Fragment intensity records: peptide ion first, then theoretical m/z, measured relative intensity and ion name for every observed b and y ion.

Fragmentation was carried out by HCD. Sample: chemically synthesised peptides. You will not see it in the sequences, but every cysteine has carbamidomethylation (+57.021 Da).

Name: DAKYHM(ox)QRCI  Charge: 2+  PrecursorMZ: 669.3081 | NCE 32
187.07 90 b2
292.13 110 y2
315.17 260 b3
430.70 230 y6++
448.23 150 y3
478.23 639 b4
512.23 290 y7++
576.29 999 y4
603.76 250 b9++
611.79 819 y9++
615.29 340 b5
723.33 400 y5
860.39 989 y6
1023.45 719 y7

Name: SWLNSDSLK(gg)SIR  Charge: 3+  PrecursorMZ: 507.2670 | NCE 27
175.12 160 y1
274.12 909 b2
288.20 90 y2
309.19 40 y4++
365.73 40 y5++
375.24 390 y3
387.20 50 b3
409.25 70 y6++
466.76 30 y7++
510.28 240 y8++
567.30 519 y9++
617.37 390 y4
623.84 999 y10++
716.88 50 y11++
730.46 120 y5
790.34 20 b7
817.49 230 y6
932.52 140 y7
1019.55 380 y8
1133.59 80 y9

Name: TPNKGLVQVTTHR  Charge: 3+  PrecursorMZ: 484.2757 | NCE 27
175.12 172 y1
199.11 69 b2
207.12 17 y3++
257.64 138 y4++
307.17 103 y5++
312.18 69 y2
355.71 86 b7++
371.20 103 y6++
413.23 310 y3
419.74 258 b8++
420.74 69 y7++
441.25 52 b4
469.28 138 b9++
505.79 69 y9++
514.27 999 y4
569.84 69 y10++
611.35 293 b6
613.34 706 y5
626.86 224 y11++
675.39 241 y12++
710.42 207 b7
741.40 310 y6
838.48 224 b8
840.47 34 y7
937.55 17 b9

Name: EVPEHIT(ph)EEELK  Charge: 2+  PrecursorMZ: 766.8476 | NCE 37
147.11 999 y1
229.12 190 b2
260.20 969 y2
389.24 220 y3
518.28 250 y4
539.74 270 y8++
592.27 190 b5
647.32 300 y5
652.79 260 y10++
705.36 60 b6

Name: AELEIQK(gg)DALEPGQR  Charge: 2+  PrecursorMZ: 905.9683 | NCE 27
175.12 100 y1
201.09 100 b2
314.17 110 b3
443.21 230 b4
457.25 999 y4
556.30 60 b5
586.29 270 y5
684.36 60 b6
684.87 110 y11++
699.38 90 y6
770.42 200 y7
805.93 60 y13++
885.44 320 y8
926.49 100 b7
1041.52 70 b8
1127.58 240 y9
1225.64 130 b10
1255.64 280 y10
1354.68 240 b11
1368.72 140 y11

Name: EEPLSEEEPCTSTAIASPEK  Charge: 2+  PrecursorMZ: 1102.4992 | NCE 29
147.11 20 y1
259.09 50 b2
373.21 220 y3
460.24 160 y4
469.23 200 b4
531.28 160 y5
556.26 90 b5
631.31 50 y12++
644.36 70 y6
685.30 160 b6
715.40 50 y7
814.35 140 b7
816.45 30 y8
903.48 60 y9
943.39 180 b8
1004.53 60 y10
1164.56 40 y11
1261.61 999 y12
1390.65 240 y13
1519.69 180 y14
1648.74 80 y15

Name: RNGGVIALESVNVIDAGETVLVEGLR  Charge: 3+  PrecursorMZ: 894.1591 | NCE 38
175.12 999 y1
193.10 64 b4++
288.20 223 y2
299.18 159 b6++
334.70 202 b7++
345.22 425 y3
391.24 181 b8++
474.27 181 y4
484.26 159 b5
597.35 425 b6
655.36 276 b13++
668.38 765 b7
686.42 255 y6
781.47 276 b8
833.45 170 b17++
886.54 330 y8
910.51 308 b9
997.54 361 b10
1072.60 584 y10
1096.61 149 b11
1143.64 351 y11
1210.65 298 b12
1258.66 414 y12
1309.72 138 b13
1371.75 319 y13

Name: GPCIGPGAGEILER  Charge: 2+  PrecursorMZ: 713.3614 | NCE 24
155.08 62 b2
175.12 62 y1
304.16 31 y2
315.11 718 b3
417.25 62 y3
428.20 375 b4
485.22 343 b5
530.33 31 y4
636.32 94 y12++
684.85 62 y13++
710.33 94 b8
716.39 187 y6
787.43 31 y7
844.45 31 y8
941.51 687 y9
998.53 999 y10
1111.61 219 y11
1271.64 62 y12

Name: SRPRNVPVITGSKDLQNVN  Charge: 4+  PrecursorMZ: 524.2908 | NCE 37
133.06 719 y1
232.13 40 y2
306.17 30 b5++
355.71 250 b6++
404.23 100 b7++
453.77 999 b8++
503.28 290 b14+++
510.31 579 b9++
540.98 200 b15+++
560.83 170 b10++
583.66 120 b16+++
589.34 290 b11++
611.34 60 b5
621.68 130 b17+++
632.86 450 b12++
654.70 50 b18+++
696.91 120 b13++
754.42 350 b14++
810.96 120 b15++
874.99 60 b16++

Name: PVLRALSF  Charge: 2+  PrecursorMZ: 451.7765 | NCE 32
166.09 440 y1
197.13 360 b2
233.66 40 b4++
253.12 180 y2
269.18 40 b5++
310.21 40 b3
325.72 60 b6++
369.24 40 b7++
466.31 60 b4
537.35 100 b5
593.34 180 y5
650.43 170 b6
706.42 999 y6
737.47 140 b7
805.49 629 y7

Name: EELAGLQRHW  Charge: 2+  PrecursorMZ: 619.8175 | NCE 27
205.10 193 y1
259.09 644 b2
342.16 129 y2
372.18 322 b3
398.71 97 y6++
434.23 226 y7++
443.21 97 b4
490.77 741 y8++
498.26 161 y3
500.24 64 b5
517.77 483 b9++
555.30 161 y9++
626.32 419 y4
739.40 129 y5
796.42 967 y6
867.46 999 y7
897.48 193 b8
980.54 354 y8
1034.54 226 b9